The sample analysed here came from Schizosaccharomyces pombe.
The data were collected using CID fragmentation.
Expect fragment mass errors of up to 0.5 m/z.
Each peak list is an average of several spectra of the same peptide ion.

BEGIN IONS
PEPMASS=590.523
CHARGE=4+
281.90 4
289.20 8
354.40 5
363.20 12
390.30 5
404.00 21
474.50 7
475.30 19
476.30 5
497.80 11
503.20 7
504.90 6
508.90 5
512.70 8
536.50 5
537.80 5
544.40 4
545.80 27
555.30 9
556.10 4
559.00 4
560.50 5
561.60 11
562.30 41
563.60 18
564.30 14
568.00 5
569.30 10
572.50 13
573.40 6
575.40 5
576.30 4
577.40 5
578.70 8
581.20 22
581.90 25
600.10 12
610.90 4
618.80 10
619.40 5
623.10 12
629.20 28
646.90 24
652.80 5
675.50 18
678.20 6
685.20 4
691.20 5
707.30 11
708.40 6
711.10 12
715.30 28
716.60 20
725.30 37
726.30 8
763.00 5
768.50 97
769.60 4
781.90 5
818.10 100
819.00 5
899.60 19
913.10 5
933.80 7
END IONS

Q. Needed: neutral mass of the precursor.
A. Neutral mass: 2358.063 Da; formula: (m/z − 1.00728) × 4.

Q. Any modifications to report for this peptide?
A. No.

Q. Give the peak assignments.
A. y2 +NR = 289.20, y3 +D = 404.00, y4 +A = 475.30, y5 +S = 562.30, y6 +Y = 725.30, y6++ = 363.20, b10++ = 561.60, b11++ +D = 618.80, b12++ +I = 675.50, b13++ +A = 711.10, b14++ +D = 768.50, b15++ +V = 818.10, b15+++ = 545.80, b16++ +Y = 899.60, b16+++ = 600.10, b17+++ +S = 629.20, y6-H2O = 707.30, y4 isotope = 476.30, y6 isotope = 726.30

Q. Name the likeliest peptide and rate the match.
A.
- SGHHNFVNDIDIADVYSADNR 0.99